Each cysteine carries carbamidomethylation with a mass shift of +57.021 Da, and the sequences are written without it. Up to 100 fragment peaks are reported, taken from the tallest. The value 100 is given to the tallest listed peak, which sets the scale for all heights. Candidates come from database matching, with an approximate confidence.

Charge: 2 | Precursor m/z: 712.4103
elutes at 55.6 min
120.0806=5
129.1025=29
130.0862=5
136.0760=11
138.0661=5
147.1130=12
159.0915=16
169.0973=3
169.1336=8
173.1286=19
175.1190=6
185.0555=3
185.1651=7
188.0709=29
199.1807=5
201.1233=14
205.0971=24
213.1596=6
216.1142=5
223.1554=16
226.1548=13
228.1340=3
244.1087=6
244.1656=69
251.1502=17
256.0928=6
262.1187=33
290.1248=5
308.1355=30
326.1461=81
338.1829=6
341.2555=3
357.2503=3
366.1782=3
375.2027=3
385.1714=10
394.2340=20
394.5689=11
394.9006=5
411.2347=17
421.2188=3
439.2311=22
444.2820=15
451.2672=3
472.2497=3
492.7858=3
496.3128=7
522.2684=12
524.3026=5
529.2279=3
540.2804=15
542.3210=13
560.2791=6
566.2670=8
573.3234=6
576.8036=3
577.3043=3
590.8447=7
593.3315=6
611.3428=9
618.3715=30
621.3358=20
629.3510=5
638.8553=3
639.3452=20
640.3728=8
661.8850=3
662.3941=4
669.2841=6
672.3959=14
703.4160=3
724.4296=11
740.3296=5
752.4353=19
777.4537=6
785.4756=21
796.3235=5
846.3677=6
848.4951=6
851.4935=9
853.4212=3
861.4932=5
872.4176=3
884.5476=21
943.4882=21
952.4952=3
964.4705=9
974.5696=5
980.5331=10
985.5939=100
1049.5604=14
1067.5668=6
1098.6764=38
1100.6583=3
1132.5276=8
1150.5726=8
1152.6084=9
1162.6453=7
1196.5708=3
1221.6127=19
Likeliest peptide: TSHITVIVESLPK
Chance of being right: 99%
Modified residues: none | Precursor error: -1.5 ppm | Intensity explained: 62% | Backbone bonds with an ion: 12 of 12 | Observed mass: 1422.806 Da
Fragment assignments: 129.1025 -> y1-H2O+, 130.0862 -> y1-NH3+, 147.1130 -> y1+, 173.1286 -> internal-TV-CO, 185.1651 -> internal-VI-CO, 201.1233 -> internal-TV, 213.1596 -> internal-VI, 223.1554 -> internal-HI-CO, 226.1548 -> y2-H2O+, 244.1656 -> y2+, 251.1502 -> internal-HI, 308.1355 -> b3-H2O+, 326.1461 -> b3+, 338.1829 -> internal-SHI, 357.2503 -> y3+, 411.2347 -> a4+, 421.2188 -> b4-H2O+, 439.2311 -> b4+, 444.2820 -> y4+, 451.2672 -> internal-HITV, 522.2684 -> b5-H2O+, 540.2804 -> b5+, 573.3234 -> y5+, 618.3715 -> y11++, 621.3358 -> b6-H2O+, 639.3452 -> b6+, 661.8850 -> y12++, 672.3959 -> y6+, 703.4160 -> prec-H2O++, 752.4353 -> b7+, 785.4756 -> y7+, 851.4935 -> b8+, 884.5476 -> y8+, 980.5331 -> b9+, 985.5939 -> y9+, 1049.5604 -> b10-H2O+, 1067.5668 -> b10+, 1098.6764 -> y10+, 1162.6453 -> b11-H2O+

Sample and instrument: Peptides were produced with trypsin as the protease. Instrument: Q Exactive, HCD.